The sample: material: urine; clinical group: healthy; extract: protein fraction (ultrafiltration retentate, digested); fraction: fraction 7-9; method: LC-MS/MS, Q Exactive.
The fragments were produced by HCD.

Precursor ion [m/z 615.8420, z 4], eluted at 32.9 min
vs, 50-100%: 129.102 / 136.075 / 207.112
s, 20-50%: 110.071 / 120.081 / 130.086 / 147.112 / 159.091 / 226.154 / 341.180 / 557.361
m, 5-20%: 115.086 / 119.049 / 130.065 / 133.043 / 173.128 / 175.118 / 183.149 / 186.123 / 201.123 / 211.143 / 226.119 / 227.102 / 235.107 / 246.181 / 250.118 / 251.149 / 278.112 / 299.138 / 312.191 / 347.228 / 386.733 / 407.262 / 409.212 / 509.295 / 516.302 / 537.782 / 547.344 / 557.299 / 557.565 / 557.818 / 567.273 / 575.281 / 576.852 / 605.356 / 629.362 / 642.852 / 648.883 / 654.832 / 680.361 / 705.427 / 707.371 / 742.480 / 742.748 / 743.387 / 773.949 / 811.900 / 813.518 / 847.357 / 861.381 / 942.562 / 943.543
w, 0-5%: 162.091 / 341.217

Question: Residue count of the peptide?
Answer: The peptide is 23 residues long.

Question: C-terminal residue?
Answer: Lysine, i.e. K.

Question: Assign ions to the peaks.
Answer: [(129.102, "y1-H2O"), (207.112, "a2"), (110.071, "imm(H)"), (147.112, "y1"), (120.081, "imm(F)"), (226.154, "internal-PK"), (341.180, "internal-PKD"), (130.086, "y1-NH3"), (557.361, "y5"), (347.228, "y3"), (742.480, "y7"), (813.518, "y8"), (629.362, "y18+++"), (186.123, "internal-GK"), (943.543, "y18++"), (235.107, "b2"), (183.149, "internal-PL-CO"), (407.262, "y8++"), (251.149, "internal-IH"), (648.883, "y13++"), (575.281, "b5"), (742.748, "y21+++"), (705.427, "y14++"), (942.562, "y9"), (173.128, "internal-LS-CO"), (605.356, "y12++"), (680.361, "internal-PKDPEI"), (654.832, "b12++"), (516.302, "y15+++"), (773.949, "y15++"), (211.143, "internal-PL"), (246.181, "y2"), (201.123, "internal-LS"), (312.191, "internal-PIT"), (227.102, "internal-PE"), (567.273, "internal-PKDPE"), (576.852, "y11++")]

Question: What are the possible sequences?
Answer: SFPKDPEIHLSGPLEAGKPITVK
Chance of being right: 99%

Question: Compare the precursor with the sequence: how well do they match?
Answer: The m/z calculates to 615.8429, so the error is -1.4 ppm.

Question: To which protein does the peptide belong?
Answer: Vascular cell adhesion protein 1 (VCAM1, P19320), residues 114 to 136.

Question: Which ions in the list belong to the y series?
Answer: y1, y2, y3, y5, y7, y8, y9, y11, y12, y13, y14, y15, y18 and y21.